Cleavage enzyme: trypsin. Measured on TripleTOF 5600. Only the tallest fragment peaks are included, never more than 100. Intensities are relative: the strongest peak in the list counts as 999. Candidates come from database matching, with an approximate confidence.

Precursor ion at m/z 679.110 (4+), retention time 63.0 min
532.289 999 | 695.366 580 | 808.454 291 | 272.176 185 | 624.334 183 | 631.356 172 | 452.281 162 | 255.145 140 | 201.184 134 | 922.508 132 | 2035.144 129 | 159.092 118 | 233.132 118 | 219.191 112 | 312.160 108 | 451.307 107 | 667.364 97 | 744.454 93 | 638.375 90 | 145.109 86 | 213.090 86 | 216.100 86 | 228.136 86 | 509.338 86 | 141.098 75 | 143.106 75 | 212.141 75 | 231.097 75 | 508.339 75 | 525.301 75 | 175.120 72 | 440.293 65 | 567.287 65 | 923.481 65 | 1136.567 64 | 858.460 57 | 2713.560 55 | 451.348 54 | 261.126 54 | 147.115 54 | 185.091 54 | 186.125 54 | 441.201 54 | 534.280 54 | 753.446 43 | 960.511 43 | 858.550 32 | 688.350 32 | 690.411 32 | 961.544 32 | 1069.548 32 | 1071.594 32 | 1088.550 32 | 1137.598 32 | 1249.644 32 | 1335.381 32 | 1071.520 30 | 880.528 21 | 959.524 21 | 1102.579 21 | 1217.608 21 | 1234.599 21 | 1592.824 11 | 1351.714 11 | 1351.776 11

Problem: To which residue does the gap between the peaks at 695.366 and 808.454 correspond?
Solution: Spacing 113.088 -> leucine or isoleucine (L/I), residue mass 113.084.

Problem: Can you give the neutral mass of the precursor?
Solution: 2712.411 Da, obtained as 4 × (m/z − 1.00728).

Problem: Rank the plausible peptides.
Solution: [iTRAQ8plex]-FDGALNVDLTEFQTNLVPYPR
Posterior probability: 99%

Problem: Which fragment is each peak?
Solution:
mz,ion
175.12,y1
216.10,internal TN
228.14,internal LN
231.10,internal TE
233.13,internal PY-CO
255.15,y2-NH3
261.13,internal PY
272.18,y2
452.28,b1
532.29,y4
624.33,b3
631.36,y5
695.37,b4
744.45,y6
808.45,b5
922.51,b6
959.52,y8
1136.57,b8
1217.61,y10-NH3

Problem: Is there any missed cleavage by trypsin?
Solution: Count: 0.